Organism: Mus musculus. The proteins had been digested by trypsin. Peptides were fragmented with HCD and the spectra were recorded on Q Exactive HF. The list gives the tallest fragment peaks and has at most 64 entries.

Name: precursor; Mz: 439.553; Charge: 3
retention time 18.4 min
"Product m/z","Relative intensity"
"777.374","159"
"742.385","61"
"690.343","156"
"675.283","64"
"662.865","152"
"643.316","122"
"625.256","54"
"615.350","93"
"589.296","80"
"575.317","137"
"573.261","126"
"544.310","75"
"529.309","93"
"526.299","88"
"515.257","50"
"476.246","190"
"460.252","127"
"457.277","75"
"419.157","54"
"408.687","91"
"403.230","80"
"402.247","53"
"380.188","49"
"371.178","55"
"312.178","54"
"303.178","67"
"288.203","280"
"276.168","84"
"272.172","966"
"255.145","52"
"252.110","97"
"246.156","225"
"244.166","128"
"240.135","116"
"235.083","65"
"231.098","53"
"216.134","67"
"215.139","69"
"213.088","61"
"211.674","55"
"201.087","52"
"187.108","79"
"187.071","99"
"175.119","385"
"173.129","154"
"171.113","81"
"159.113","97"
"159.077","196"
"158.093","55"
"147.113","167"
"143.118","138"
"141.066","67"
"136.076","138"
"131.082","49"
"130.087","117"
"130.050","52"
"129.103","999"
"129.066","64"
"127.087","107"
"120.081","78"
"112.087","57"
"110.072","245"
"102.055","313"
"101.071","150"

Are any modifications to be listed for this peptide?
Nope.

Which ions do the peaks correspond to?
immonium E 102.06; immonium R-NH3 112.09; y1-NH3 158.09; y1 175.12; y2-NH3 255.15; y2 272.17; b5 457.28; b6-H2O 526.30; b6 544.31; y5 573.26; b7 615.35

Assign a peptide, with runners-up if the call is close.
KATGVSAEDADPR
ID confidence: 0.99
Looks chimeric with: VSTEVDAR, 2+, precursor 438.72. Ions: b2 187.11; y2 246.16; y4 460.25; y5 589.30; y6 690.34; y7 777.37